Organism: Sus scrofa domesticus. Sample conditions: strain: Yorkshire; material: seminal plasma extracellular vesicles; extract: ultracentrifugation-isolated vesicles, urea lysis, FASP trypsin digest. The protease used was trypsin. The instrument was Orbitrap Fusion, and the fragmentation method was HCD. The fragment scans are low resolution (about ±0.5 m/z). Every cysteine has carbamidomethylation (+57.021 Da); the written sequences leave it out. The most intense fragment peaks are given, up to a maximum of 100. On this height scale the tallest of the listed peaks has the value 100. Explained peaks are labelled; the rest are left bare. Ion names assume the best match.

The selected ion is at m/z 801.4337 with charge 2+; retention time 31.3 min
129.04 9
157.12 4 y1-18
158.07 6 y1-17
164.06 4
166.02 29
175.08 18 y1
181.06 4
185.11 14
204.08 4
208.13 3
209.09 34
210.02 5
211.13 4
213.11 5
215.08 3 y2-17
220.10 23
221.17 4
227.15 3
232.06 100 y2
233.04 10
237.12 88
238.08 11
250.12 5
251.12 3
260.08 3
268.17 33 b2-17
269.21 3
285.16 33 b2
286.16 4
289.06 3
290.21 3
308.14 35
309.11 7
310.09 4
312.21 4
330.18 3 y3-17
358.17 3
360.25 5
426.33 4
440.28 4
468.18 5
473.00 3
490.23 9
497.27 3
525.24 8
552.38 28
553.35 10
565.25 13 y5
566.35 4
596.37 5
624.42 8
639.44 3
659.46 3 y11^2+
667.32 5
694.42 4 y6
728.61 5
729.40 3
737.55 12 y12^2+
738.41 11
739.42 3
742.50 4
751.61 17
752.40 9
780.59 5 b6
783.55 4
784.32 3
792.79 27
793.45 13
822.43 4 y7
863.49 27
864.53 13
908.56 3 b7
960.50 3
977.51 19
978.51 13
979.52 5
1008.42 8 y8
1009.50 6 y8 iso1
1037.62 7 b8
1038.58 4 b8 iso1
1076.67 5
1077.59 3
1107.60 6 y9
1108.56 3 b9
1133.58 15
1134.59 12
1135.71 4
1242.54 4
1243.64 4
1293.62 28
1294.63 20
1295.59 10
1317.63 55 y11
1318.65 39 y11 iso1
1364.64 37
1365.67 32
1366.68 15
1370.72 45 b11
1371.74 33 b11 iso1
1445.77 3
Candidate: KRPIVWQEAFDGR (confidence 99%)
Molecular formula: C73H112N22O19; Theoretical neutral mass: 1600.8474 Da; Precursor error: +3.4 ppm; Share of listed intensity explained: 36%; Cleavages seen: 10 of 12; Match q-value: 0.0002; Source protein: Beta-hexosaminidase subunit beta (HEXB, Q29548); Taxon: Sus scrofa; Neutral mass: 1600.853 Da